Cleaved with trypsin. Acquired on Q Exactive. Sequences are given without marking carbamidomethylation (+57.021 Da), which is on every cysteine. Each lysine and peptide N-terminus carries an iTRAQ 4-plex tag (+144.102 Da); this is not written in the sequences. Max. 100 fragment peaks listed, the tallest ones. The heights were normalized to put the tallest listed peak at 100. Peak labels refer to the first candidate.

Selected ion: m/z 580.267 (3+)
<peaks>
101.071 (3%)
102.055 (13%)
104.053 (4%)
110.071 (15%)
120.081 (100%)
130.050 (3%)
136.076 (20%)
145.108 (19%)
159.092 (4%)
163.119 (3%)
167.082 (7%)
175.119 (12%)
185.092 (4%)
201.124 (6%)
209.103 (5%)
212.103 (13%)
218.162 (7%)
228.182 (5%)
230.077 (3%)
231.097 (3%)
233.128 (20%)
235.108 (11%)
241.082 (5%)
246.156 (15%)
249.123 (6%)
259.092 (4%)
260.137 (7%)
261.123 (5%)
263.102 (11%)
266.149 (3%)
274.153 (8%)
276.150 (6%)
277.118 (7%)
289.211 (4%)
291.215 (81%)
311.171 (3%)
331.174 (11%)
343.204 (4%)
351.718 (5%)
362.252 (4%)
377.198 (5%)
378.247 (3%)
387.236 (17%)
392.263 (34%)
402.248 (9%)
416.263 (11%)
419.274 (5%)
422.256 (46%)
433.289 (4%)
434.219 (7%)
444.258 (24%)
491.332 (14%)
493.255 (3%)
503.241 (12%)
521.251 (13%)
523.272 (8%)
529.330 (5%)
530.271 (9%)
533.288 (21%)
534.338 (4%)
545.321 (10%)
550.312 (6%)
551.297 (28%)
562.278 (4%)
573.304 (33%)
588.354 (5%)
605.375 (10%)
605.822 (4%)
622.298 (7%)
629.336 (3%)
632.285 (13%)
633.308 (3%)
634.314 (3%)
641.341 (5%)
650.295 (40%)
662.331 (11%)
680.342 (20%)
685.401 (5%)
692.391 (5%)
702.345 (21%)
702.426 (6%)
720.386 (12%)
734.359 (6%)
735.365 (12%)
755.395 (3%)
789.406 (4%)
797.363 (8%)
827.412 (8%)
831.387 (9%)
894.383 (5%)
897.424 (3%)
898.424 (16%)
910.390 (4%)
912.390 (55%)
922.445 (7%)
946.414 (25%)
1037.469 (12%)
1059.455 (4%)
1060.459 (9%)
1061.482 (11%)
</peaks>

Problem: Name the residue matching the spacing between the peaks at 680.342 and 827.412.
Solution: The spacing comes out at 147.070. That corresponds to phenylalanine (F), residue mass 147.068.

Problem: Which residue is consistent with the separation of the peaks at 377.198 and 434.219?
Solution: The residue matching the gap of 57.021 is glycine (G), residue mass 57.021.

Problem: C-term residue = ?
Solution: Lysine (K)

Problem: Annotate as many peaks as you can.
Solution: Imm-E 102.055, Imm-M 104.053, Imm-F 120.081, whole tag 145.108, internal EE-CO 231.097, internal FD-CO 235.108, internal EE-H2O 241.082, internal EF-CO 249.123, internal EE 259.092, internal FD 263.102, b1 276.150, internal EF 277.118, y1 291.215, b2 377.198, y2 422.256, b3 434.219, a4 493.255, b4-H2O 503.241, b4 521.251, y3-H2O 533.288, y3 551.297, a5 622.298, b5-H2O 632.285, b5 650.295, y4-H2O 662.331, y4 680.342, b6 797.363, y5 827.412, b7-H2O 894.383, b7 912.390, b8 1059.455

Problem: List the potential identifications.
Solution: MTGSEFDFEEMK
Assignment confidence: near certain, 99%

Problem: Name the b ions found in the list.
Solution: b1, b2, b3, b4, b5, b6, b7 and b8.